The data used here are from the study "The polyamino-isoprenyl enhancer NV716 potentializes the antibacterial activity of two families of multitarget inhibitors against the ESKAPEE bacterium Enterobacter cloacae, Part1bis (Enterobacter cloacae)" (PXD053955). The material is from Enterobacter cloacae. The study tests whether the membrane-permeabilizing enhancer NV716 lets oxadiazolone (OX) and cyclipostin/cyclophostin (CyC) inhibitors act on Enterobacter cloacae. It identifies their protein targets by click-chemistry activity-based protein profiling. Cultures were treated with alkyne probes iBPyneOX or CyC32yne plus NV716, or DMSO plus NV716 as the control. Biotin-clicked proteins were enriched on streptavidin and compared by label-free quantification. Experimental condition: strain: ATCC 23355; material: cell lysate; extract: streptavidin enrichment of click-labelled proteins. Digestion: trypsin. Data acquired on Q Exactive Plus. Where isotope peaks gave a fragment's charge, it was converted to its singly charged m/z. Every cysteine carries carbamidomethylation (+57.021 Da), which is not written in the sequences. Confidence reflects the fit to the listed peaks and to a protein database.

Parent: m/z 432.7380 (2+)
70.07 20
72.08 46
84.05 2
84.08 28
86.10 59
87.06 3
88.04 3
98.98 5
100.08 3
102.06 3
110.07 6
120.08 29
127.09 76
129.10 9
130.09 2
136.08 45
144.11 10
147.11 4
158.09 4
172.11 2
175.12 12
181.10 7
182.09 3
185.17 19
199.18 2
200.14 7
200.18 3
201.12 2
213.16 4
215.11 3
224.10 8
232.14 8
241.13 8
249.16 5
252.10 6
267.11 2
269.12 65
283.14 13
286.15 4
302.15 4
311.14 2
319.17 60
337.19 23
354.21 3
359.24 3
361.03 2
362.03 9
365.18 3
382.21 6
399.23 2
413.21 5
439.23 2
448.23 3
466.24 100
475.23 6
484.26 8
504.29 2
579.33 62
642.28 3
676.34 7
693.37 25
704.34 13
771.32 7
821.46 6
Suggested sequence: K[+43.0058]NIFSGR
ID confidence: 0.85
Next best: -
Formula: C37H61N13O11 | Matched intensity: 51% | Bonds covered: 6 of 6 | Observed mass: 863.461 Da | Order not shown by the fragments: none
Labelled peaks: 466.24 [y4] | 269.12 [b2-17] | 579.33 [y5] | 319.17 [y3] | 86.10 [imm. L/I] | 120.08 [imm. F] | 693.37 [y6] | 175.12 [y1] | 144.11 [a1] | 232.14 [y2] | 676.34 [y6-17] | 382.21 [b3-17] | 286.15 [b2] | 158.09 [y1-17] | 302.15 [y3-17] | 215.11 [y2-17] | 448.23 [y4-18] | 87.06 [imm. N] | 399.23 [b3]